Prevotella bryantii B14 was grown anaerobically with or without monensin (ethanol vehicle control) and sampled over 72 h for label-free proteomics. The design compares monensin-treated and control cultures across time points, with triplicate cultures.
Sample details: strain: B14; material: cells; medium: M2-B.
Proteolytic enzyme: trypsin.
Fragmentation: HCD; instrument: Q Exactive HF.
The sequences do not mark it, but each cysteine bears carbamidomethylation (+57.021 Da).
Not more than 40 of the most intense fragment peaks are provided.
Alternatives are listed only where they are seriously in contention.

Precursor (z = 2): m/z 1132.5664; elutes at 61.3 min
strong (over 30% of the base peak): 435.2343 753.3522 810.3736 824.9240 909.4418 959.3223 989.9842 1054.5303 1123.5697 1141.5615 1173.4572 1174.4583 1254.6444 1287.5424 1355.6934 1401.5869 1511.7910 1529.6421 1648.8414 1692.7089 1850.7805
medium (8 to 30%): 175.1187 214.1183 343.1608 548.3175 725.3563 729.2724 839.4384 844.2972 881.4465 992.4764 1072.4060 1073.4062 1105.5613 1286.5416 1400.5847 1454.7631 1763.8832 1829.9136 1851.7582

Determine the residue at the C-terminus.
That is arginine (R).

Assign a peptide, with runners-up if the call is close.
TAISQDHGVTISGSAGAYLPYR
Estimated confidence: near certain, 99%
Competing matches: none in contention

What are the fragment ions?
175.1187 [y1], 435.2343 [y3], 548.3175 [y4], 725.3563 [a7], 753.3522 [b7], 810.3736 [b8], 824.9240 [y16++], 839.4384 [y7], 881.4465 [a9], 909.4418 [b9], 989.9842 [y19++], 992.4764 [b10-H2O], 1054.5303 [y10], 1105.5613 [b11-H2O], 1123.5697 [b11], 1141.5615 [y11], 1254.6444 [y12], 1355.6934 [y13], 1454.7631 [y14], 1511.7910 [y15], 1648.8414 [y16], 1763.8832 [y17], 1829.9136 [b19]

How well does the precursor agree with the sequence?
The mass error is -2.2 ppm, as the calculated m/z is 1132.5689.

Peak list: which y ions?
y1, y3, y4, y7, y10, y11, y12, y13, y14, y15, y16, y17 and y19.

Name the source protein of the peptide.
Outer membrane protein (PBR_0332, D8DXY3), residues 302 to 323.

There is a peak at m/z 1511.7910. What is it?
The ion y15 gives the peak at m/z 1511.7910; it corresponds to the last 15 residues (GVTISGSAGAYLPYR), charge 1+.